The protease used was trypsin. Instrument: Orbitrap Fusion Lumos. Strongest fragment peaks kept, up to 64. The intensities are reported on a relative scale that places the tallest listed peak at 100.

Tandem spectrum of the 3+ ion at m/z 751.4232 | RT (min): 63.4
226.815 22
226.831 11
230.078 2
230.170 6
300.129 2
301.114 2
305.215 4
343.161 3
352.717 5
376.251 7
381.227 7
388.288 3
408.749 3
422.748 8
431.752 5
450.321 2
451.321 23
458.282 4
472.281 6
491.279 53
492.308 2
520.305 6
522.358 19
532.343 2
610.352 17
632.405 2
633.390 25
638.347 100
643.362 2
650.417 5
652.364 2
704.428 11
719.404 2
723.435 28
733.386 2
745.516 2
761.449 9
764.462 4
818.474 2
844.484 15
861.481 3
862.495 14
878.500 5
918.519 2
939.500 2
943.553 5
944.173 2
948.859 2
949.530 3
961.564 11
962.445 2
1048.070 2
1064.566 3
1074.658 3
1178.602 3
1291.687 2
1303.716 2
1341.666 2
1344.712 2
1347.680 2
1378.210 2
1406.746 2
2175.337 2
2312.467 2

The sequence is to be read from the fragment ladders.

For the precursor at m/z 751.4232 in charge state 3+, the neutral mass is 2251.248 Da.

Here is the y series, read from the C-terminus and starting from water plus a proton (19.018):
y1 451.321: +432.303 = K(+304.21)
y2 522.358: +71.037 = A
y3 650.417: +128.059 = Q
y4 764.462: +114.045 = N
y5 878.500: +114.038 = N
y6 949.530: +71.030 = A
y7 1064.566: +115.036 = D
y8 1178.602: +114.036 = N
y9 1291.687: +113.085 = L/I
Mass difference, last y ion to MH+: 960.57 = an unassigned stretch

b series, read from the N-terminus, starting from a proton (1.007):
b? 520.305: +519.298 = tentatively N + T, or Q + S, after taking off the terminal +304.21, order unknown
b? 633.390: +113.085 = L/I
b? 704.428: +71.038 = A
b? 761.449: +57.021 = G
b? 862.495: +101.046 = T
b? 961.564: +99.069 = V
b? 1074.658: +113.094 = L/I
b? 1303.716: +229.058 = tentatively D + N, order unknown

So far the sequence reads [519.298]LAGTVLNDANNQAK(+304.21), with masses in place of the unread parts. Mass does not tell L from I, so L stands for either.

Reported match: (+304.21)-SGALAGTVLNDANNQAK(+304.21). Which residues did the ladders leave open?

(+304.21)-SGA weighs 519.298, for the gap of 519.298.
Whole peptide: calculated 2251.242 Da, measured 2251.248.

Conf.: near certain
Interpreted peaks: 300.129 = int ANN, 301.114 = int NDA, 305.215 = whole tag, 343.161 = int LND, 451.321 = y1, 492.308 = a3, 520.305 = b3, 522.358 = y2, 632.405 = y3-H2O, 633.390 = b4, 650.417 = y3, 704.428 = b5, 761.449 = b6, 764.462 = y4, 844.484 = b7-H2O, 861.481 = y5-NH3, 862.495 = b7, 878.500 = y5, 943.553 = b8-H2O, 949.530 = y6, 961.564 = b8, 1064.566 = y7, 1074.658 = b9, 1178.602 = y8, 1291.687 = y9, 1303.716 = b11